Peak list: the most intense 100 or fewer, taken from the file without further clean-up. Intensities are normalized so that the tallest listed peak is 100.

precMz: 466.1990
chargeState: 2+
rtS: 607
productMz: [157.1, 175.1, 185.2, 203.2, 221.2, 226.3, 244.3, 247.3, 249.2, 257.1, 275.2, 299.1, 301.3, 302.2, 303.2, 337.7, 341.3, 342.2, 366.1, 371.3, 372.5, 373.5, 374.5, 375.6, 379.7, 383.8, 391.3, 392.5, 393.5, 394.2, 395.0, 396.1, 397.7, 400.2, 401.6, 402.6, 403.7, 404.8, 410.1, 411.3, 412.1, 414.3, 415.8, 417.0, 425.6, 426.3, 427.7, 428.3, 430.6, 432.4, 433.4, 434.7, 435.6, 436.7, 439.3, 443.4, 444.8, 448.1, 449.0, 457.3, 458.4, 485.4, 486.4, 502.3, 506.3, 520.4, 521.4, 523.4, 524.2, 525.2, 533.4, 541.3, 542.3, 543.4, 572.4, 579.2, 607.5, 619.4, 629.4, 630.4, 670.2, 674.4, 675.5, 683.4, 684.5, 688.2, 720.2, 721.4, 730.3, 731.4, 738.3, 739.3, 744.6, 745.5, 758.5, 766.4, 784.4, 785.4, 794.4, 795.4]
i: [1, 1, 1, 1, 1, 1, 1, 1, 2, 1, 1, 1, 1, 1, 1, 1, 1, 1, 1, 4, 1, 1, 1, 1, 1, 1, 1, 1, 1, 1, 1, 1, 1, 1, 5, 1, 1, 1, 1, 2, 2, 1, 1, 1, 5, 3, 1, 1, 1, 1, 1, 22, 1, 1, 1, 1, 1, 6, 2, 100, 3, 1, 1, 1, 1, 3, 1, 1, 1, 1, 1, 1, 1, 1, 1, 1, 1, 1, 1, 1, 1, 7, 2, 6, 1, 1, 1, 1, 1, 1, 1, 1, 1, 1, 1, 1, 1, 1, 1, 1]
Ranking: {"M[Oxidation]TYEM[Oxidation]PK": 0.99}
Bonds covered: 2 of 6 | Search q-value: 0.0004 | Observed mass: 930.383 Da
Assigned peaks: 520.4 y4, 683.4 y5, 412.1 b3, 457.3 precursor-H2O^2+, 521.4 y4 13C, 684.5 y5 13C

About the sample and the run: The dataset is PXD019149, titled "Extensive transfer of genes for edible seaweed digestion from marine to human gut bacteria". Organism of origin: Bacteroides thetaiotaomicron. Experimental condition: strain: 3731. Proteins were subjected to digestion with trypsin. Measured on LTQ Orbitrap Classic (CID). Fragments were measured at unit resolution, so match them within 0.5 m/z.